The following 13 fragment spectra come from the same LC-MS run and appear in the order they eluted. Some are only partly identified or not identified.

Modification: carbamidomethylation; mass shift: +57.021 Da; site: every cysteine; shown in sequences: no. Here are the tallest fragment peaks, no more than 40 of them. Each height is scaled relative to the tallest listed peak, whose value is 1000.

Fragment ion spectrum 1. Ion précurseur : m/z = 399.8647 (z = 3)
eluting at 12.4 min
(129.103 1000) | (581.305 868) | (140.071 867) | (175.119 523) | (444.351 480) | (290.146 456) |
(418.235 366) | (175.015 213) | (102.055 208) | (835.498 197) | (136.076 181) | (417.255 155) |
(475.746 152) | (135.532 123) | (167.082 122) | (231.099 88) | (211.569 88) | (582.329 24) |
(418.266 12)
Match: ETEEKYKDR
Match probability: 95%
PTMs: none | Elemental formula: C50H80N14O20 | Theoretical neutral mass: 1196.5673 Da | Precursor error: +4.1 ppm | Backbone bonds with an ion: 4 of 8 | Residues whose order the peaks leave open: E1-T2, E3-K5, Y6-K7
Peak annotations: 102.055 (a1), 136.076 (imm(Y)), 175.119 (y1), 231.099 (b2), 290.146 (y2), 581.305 (y4)

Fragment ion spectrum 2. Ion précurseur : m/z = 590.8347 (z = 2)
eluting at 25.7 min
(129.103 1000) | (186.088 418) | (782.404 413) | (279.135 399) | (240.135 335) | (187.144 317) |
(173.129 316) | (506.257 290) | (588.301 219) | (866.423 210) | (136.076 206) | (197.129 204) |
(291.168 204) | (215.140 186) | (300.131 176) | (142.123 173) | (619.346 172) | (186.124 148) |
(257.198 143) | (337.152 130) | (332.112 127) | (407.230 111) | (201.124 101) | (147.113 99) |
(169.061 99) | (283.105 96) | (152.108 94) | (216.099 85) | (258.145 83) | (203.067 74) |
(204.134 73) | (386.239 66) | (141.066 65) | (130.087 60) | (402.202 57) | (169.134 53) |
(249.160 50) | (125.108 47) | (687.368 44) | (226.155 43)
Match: unidentified

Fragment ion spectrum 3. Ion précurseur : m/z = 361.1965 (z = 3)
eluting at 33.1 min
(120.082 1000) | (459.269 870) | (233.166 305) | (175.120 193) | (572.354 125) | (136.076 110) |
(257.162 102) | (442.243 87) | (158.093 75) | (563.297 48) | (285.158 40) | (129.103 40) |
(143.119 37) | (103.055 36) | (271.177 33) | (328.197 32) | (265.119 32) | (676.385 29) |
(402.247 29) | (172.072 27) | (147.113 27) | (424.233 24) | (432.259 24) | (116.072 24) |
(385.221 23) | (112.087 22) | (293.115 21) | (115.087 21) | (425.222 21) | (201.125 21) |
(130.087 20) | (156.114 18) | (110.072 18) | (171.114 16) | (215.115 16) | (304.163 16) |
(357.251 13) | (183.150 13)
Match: LYEIMKER
Match probability: 90%
PTMs: none | Elemental formula: C48H80N12O14S | Theoretical neutral mass: 1080.5638 Da | Precursor error: +3.6 ppm | Backbone bonds with an ion: 5 of 7 | Residues whose order the peaks leave open: L1-E3
Peak annotations: 112.087 (imm(R-17)), 136.076 (imm(Y)), 158.093 (y1-17), 175.120 (y1), 304.163 (y2), 432.259 (y3), 563.297 (y4), 676.385 (y5)

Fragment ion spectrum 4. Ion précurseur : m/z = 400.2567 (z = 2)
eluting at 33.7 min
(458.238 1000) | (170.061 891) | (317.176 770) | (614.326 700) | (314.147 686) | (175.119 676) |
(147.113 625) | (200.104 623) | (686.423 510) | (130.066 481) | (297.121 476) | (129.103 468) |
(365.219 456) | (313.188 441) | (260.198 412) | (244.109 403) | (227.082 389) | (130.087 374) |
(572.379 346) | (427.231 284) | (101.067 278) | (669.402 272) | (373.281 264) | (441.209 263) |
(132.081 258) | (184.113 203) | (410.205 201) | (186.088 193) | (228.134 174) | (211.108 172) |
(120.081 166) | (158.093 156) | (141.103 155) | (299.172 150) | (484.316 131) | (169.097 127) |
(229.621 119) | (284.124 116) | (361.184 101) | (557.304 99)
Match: LNAQLLK
Match probability: 95%
PTMs: none | Elemental formula: C36H66N10O10 | Theoretical neutral mass: 798.4963 Da | Precursor error: +3.1 ppm | Backbone bonds with an ion: 6 of 6 | Residues whose order the peaks leave open: none
Peak annotations: 129.103 (y1-18), 130.087 (y1-17), 147.113 (y1), 211.108 (b2-17), 228.134 (b2), 260.198 (y2), 299.172 (b3), 313.188 (internal AQL), 314.147 (internal NAQ), 373.281 (y3), 410.205 (b4-17), 427.231 (b4), 484.316 (y4-17), 572.379 (y5), 686.423 (y6)
Another precursor seems to contribute: WGVPADR, 2+, precursor 400.71. Ions: 175.119 (y1), 244.109 (b2), 361.184 (y3), 458.238 (y4), 557.304 (y5), 614.326 (y6)

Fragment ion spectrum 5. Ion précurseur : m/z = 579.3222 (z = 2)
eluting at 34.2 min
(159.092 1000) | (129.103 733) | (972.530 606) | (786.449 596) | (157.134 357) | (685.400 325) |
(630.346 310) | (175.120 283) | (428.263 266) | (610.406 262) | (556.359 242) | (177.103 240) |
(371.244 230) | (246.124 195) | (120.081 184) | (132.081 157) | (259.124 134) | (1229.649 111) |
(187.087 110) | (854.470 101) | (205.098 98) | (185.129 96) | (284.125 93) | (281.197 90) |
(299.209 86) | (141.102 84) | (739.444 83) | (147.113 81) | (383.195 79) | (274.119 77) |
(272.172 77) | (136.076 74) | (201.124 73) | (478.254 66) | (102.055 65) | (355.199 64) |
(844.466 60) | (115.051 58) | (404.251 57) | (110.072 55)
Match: GFVDEPIKPR
Match probability: 90%
PTMs: none | Elemental formula: C53H84N14O15 | Theoretical neutral mass: 1156.6241 Da | Precursor error: +5.0 ppm | Backbone bonds with an ion: 6 of 9 | Residues whose order the peaks leave open: G1-F2, P6-K8
Peak annotations: 102.055 (imm(E)), 120.081 (imm(F)), 175.120 (y1), 177.103 (a2), 187.087 (b2-18), 205.098 (b2), 272.172 (y2), 610.406 (y5), 739.444 (y6), 854.470 (y7)
Another precursor seems to contribute: ALWTEKGPVR, 2+, precursor 578.83. Ions: 185.129 (b2), 428.263 (y4), 556.359 (y5), 685.400 (y6), 786.449 (y7), 972.530 (y8)

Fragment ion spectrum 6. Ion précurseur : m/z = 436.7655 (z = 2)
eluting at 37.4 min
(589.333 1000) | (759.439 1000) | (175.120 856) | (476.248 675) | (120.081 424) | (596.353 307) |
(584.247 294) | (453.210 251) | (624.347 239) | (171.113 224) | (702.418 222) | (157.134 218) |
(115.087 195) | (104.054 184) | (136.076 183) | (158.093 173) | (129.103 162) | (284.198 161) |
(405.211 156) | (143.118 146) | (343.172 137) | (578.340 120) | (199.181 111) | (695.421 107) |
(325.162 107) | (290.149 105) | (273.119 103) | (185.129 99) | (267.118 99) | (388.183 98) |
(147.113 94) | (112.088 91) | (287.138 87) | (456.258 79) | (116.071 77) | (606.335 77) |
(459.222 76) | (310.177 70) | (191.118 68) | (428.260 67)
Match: IGILATER
Match probability: 95%
PTMs: none | Elemental formula: C38H69N11O12 | Theoretical neutral mass: 871.5127 Da | Precursor error: +4.3 ppm | Backbone bonds with an ion: 6 of 7 | Residues whose order the peaks leave open: T6-E7
Peak annotations: 112.088 (imm(R-17)), 143.118 (a2), 157.134 (internal LA-28), 158.093 (y1-17), 171.113 (b2), 175.120 (y1), 185.129 (internal LA), 284.198 (b3), 287.138 (y2-17), 388.183 (y3-17), 405.211 (y3), 459.222 (y4-17), 476.248 (y4), 589.333 (y5), 702.418 (y6), 759.439 (y7)

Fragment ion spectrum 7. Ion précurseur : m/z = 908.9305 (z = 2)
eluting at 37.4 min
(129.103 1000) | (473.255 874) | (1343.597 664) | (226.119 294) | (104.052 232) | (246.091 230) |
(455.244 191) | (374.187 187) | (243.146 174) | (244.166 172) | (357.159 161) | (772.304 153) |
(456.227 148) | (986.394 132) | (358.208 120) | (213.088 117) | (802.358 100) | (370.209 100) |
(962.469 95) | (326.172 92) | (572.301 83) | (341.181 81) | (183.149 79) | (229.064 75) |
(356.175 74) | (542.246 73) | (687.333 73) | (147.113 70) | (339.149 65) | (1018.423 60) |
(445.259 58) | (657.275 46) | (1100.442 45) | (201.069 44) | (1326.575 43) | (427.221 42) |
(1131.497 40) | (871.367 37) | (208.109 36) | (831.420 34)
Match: not identified
Part of the spectrum fits: MNKVPDLTDDDVDNPK, 2+, precursor 908.43. Ions: 147.113 (y1), 244.166 (y2), 246.091 (b2), 358.208 (y3), 374.187 (b3), 473.255 (b4), 572.301 (y5), 687.333 (y6), 802.358 (y7), 1343.597 (y12)

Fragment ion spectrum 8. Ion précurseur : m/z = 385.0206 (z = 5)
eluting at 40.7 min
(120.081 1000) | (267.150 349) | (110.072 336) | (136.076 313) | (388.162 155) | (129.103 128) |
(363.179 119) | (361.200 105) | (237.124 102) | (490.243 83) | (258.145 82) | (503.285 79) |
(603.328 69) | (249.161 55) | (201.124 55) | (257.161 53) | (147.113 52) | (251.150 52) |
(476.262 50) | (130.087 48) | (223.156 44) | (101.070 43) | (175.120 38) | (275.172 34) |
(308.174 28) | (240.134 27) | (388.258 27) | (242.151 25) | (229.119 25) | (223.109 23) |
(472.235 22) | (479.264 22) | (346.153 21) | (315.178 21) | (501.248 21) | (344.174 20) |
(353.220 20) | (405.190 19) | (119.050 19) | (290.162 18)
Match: no reliable match

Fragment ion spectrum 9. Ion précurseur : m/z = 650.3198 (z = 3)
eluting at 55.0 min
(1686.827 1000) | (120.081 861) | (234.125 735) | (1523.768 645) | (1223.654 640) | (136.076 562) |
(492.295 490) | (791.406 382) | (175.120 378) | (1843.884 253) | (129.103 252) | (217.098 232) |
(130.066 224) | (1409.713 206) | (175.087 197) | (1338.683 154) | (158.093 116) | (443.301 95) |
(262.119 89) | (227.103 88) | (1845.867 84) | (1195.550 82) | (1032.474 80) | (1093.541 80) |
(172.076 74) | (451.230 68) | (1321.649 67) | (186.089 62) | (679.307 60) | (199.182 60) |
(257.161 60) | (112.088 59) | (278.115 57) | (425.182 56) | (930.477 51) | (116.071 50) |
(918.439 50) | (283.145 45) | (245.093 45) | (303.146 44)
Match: unknown
Part of the spectrum fits: NFYNADLYRPSDFAVR, 3+, precursor 649.99. Ions: 175.120 (y1), 262.119 (b2), 425.182 (b3), 492.295 (y4), 791.406 (y7), 1223.654 (y10), 1338.683 (y11), 1409.713 (y12), 1523.768 (y13), 1686.827 (y14)

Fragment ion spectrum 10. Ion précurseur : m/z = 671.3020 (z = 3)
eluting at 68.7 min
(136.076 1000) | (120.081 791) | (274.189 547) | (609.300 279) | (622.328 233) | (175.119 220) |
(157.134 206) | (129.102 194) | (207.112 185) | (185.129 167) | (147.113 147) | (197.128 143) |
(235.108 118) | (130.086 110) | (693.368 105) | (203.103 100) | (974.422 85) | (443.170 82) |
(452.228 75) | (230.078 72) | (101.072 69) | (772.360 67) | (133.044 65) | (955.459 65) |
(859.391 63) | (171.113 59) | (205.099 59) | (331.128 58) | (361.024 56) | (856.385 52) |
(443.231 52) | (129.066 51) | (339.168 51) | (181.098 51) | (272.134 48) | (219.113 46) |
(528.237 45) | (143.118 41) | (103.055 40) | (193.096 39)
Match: DNTPTMYAYDFAGIYNR
Match probability: 90%
PTMs: none | Elemental formula: C90H126N22O29S | Theoretical neutral mass: 2010.8782 Da | Precursor error: +3.0 ppm | Backbone bonds with an ion: 7 of 16 | Residues whose order the peaks leave open: D1-N2, P4-Y9, D10-F11, G13-I14, Y15-N16
Peak annotations: 101.072 (internal AG-28), 120.081 (imm(F)), 129.066 (internal AG), 136.076 (imm(Y)), 143.118 (internal GI-28), 171.113 (internal GI), 175.119 (y1), 207.112 (internal YA-28), 219.113 (internal FA), 230.078 (b2), 235.108 (internal YA), 272.134 (y2-17), 331.128 (b3), 452.228 (y3), 622.328 (y5), 693.368 (y6), 955.459 (y8)

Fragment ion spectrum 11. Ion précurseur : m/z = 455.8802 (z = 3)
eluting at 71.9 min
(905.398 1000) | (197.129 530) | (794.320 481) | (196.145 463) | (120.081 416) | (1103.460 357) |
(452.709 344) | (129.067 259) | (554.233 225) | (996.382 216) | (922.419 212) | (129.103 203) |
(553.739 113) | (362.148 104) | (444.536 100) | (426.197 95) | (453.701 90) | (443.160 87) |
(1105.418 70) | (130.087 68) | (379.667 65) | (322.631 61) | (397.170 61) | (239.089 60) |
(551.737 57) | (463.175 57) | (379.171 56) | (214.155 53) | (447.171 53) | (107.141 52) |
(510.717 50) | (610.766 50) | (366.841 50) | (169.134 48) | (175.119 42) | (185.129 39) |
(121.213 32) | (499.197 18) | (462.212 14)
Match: not identified

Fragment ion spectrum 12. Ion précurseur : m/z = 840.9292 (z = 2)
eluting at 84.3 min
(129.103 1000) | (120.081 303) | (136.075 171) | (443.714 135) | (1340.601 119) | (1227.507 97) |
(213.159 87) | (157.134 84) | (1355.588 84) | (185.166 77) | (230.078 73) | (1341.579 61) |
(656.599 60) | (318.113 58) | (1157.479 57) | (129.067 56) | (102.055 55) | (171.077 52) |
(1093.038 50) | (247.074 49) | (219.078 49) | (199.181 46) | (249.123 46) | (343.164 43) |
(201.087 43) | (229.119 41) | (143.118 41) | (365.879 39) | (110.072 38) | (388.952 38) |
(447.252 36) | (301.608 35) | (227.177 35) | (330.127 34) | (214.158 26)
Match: no peptide assigned

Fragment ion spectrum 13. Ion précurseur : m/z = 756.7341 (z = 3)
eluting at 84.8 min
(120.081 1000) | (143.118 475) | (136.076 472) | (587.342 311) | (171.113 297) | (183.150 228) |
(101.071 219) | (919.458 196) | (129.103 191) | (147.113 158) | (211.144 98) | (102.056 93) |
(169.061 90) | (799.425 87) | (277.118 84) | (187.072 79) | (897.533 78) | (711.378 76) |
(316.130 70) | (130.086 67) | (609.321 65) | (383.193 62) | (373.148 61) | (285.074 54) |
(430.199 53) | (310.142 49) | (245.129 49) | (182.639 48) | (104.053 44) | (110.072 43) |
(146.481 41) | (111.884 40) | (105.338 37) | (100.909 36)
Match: not identified

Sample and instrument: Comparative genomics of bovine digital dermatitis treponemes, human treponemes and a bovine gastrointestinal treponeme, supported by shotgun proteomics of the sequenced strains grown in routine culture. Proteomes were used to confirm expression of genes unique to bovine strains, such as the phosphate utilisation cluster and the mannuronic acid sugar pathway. The sample: material: cell pellet. Digested with trypsin. Acquired on Q Exactive.